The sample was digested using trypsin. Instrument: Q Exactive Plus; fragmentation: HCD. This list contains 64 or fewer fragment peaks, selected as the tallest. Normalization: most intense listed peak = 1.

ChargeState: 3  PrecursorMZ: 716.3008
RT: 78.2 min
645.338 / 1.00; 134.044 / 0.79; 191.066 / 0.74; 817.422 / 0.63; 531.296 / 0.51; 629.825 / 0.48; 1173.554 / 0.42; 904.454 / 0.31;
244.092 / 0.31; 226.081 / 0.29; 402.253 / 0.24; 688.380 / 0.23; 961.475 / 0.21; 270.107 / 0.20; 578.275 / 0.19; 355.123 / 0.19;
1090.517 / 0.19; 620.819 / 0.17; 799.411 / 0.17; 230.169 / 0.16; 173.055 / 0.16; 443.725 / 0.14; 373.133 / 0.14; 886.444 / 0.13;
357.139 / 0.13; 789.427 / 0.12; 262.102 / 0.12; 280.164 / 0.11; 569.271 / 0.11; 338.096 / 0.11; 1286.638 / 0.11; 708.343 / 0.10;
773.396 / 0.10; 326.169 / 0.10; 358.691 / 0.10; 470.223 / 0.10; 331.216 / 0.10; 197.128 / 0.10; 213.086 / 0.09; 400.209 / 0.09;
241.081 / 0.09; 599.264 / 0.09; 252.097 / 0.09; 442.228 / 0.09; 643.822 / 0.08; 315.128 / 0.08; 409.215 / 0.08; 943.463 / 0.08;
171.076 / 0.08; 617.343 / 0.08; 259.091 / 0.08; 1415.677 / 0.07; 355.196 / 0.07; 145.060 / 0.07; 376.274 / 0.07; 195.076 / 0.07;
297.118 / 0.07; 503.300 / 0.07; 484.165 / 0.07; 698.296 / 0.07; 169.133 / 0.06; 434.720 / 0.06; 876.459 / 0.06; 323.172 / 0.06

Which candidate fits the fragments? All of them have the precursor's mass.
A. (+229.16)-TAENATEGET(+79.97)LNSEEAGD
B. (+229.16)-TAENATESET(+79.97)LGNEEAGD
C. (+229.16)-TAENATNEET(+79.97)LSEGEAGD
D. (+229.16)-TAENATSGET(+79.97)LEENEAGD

Selected: D, (+229.16)-TAENATSGET(+79.97)LEENEAGD. Matched b and y ions per candidate: 8 for A, 8 for B, 8 for C and 11 for D.

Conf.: 99%
Fragment ions:
- 134.044: y1
- 145.060: SG internal
- 173.055: y2-H2O
- 191.066: y2
- 230.169: whole tag
- 241.081: EE-H2O internal
- 244.092: y3-H2O
- 259.091: EE internal
- 262.102: y3
- 297.118: AEN-H2O internal
- 315.128: AEN internal
- 331.216: b1
- 373.133: y4-H2O
- 402.253: b2
- 503.300: a3
- 531.296: b3
- 617.343: a4
- 645.338: b4
- 789.427: a6
- 799.411: b6-H2O
- 817.422: b6
- 876.459: a7
- 886.444: b7-H2O
- 904.454: b7
- 943.463: b8-H2O
- 961.475: b8
- 1090.517: b9
- 1173.554: b10-H3PO4
- 1286.638: b11-H3PO4
- 1415.677: b12-H3PO4